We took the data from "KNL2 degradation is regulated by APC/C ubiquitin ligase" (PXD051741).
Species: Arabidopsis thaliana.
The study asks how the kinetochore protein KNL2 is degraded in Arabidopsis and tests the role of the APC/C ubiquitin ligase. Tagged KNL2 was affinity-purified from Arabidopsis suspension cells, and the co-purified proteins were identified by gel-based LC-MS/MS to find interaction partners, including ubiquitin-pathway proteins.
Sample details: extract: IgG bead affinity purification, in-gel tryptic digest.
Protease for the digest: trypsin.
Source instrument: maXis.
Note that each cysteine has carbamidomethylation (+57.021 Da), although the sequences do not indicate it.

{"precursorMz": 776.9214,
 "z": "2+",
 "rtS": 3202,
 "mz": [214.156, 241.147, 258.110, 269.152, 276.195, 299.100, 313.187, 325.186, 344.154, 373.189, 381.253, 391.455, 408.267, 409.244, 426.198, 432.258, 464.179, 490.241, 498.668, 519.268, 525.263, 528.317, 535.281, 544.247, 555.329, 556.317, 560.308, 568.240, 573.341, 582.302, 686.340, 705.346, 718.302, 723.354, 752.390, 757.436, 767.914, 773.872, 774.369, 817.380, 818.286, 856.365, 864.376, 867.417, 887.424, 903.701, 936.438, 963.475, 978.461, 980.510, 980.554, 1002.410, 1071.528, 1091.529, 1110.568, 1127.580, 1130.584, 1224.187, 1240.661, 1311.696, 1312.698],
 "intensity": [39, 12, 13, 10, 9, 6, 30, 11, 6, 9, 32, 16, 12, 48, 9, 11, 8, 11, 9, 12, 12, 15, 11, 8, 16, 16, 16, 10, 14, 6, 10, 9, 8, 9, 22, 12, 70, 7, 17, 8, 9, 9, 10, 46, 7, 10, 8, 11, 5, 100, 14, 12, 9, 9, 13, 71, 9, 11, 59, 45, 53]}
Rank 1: QIALFLDNTQYVK - 0.99
PTMs: none
Precursor mass error: -0.9 ppm
Bond coverage: 7 of 12
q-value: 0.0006
Protein: 26S proteasome non-ATPase regulatory subunit 2 homolog A (RPN1A, Q9SIV2)
Location: 262-274
Organism: Arabidopsis thaliana
Precursor neutral mass: 1551.828 Da
Peptide ends: one end was not made by the enzyme
Order not shown by the fragments: Q1-I2, N8-Q10, Y11-K13
Peaks accounted for:
* 214.156 = a2
* 313.187 = b3
* 344.154 = internal-NTQ
* 408.267 = b4-H2O
* 409.244 = y3
* 555.329 = b5-H2O
* 556.317 = b5-NH3
* 573.341 = b5
* 752.390 = y6
* 767.914 = parent-H2O 2+
* 867.417 = y7
* 963.475 = y8-NH3
* 980.510 = y8
* 1127.580 = y9
* 1240.661 = y10
* 1311.696 = y11
* 1312.698 = y11 13C